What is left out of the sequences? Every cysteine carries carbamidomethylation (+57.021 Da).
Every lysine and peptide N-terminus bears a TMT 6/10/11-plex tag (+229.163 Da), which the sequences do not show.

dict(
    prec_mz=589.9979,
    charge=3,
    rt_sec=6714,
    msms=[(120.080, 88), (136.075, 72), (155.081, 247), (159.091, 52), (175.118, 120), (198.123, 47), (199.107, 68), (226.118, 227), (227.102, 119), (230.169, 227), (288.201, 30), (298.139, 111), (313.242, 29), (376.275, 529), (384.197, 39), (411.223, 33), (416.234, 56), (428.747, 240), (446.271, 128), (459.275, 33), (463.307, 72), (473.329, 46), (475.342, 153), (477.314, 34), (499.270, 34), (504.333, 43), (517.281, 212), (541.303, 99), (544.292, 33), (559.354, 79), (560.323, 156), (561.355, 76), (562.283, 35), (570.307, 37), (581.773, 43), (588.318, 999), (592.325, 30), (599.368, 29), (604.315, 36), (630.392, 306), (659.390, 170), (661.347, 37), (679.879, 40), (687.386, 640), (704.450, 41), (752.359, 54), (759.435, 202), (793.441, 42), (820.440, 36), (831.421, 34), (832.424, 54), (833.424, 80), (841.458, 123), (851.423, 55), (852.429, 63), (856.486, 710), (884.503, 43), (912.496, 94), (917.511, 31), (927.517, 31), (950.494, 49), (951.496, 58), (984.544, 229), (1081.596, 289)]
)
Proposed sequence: GETAVPGAPEALSALR
Probability correct: 99%
Competing matches: none found
PTMs: only the fixed ones | Error: -0.6 ppm | Intensity explained: 73% | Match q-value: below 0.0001 | Neutral mass: 1766.972 Da | Order not shown by the fragments: G1-E2, S13-A14
Peak assignments:
- y1, 175.118
- y2, 288.201
- y4, 446.271
- y5, 559.354
- y6, 630.392
- y7, 759.435
- y8, 856.486
- y8++, 428.747
- y9, 927.517
- y10, 984.544
- y11, 1081.596
- y11++, 541.303
- b2, 416.234
- b3, 517.281
- b4, 588.318
- b5, 687.386
- b7, 841.458
- b8, 912.496
- b3-H2O, 499.270
- b4-H2O, 570.307
- a4, 560.323
- a5, 659.390
- a8, 884.503
- int PG, 155.081
- int PE-CO, 199.107
- int PGA, 226.118
- int PE, 227.102
- int APE, 298.139
- int PEAL, 411.223
- tag ion, 230.169

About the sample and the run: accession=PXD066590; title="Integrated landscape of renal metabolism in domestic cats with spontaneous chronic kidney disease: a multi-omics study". Material from Felis catus was analysed. Sample conditions: material: kidney cortex. The digestion used trypsin. Acquisition was done on Orbitrap Fusion Lumos.